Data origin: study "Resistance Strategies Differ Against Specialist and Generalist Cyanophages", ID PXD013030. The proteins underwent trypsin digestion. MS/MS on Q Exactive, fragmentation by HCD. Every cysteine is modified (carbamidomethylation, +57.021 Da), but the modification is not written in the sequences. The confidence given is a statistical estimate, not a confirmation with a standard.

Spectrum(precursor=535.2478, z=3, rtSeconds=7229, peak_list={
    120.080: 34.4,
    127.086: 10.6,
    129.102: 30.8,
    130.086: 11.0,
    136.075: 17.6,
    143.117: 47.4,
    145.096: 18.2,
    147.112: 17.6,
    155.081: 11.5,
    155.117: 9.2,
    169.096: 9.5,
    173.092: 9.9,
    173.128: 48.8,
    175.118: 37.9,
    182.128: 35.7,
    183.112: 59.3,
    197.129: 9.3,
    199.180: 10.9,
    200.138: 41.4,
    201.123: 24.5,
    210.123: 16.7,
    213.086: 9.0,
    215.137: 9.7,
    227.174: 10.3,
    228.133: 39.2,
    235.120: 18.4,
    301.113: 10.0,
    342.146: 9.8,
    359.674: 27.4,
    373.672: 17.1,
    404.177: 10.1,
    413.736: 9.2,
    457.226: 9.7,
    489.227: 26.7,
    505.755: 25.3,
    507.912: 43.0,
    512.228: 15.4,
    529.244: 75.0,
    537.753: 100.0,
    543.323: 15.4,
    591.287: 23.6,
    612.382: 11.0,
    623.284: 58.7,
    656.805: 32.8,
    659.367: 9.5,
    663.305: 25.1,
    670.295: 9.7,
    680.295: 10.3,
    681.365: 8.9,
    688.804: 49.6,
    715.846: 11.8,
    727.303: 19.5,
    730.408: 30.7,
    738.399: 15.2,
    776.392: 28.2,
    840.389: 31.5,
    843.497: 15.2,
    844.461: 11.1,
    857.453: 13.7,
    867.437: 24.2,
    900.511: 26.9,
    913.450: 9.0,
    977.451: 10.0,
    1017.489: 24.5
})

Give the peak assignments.
y(1) = 175.118 | y(5) = 727.303 | y(6) = 840.389 | y(7) = 977.451 | y(7)++ = 489.227 | y(8)++ = 537.753 | y(10)++ = 623.284 | y(11)++ = 688.804 | b(2) = 228.133 | y(5)-CH4SO = 663.305 | y(6)-CH4SO = 776.392 | y(7)-CH4SO = 913.450 | y(7)-CH4SO++ = 457.226 | y(8)-CH4SO++ = 505.755 | y(10)-CH4SO++ = 591.287 | y(11)-CH4SO++ = 656.805 | y(11)-NH3++ = 680.295 | b(2)-H2O = 210.123 | b(3)-NH3 = 342.146 | b(5)-H2O = 512.228 | b(7)-H2O++ = 373.672 | a(2) = 200.138 | precursor-H2O+++ = 529.244 | imm F = 120.080

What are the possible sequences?
1. QVMGNPHLM[Oxidation]EFER: 99%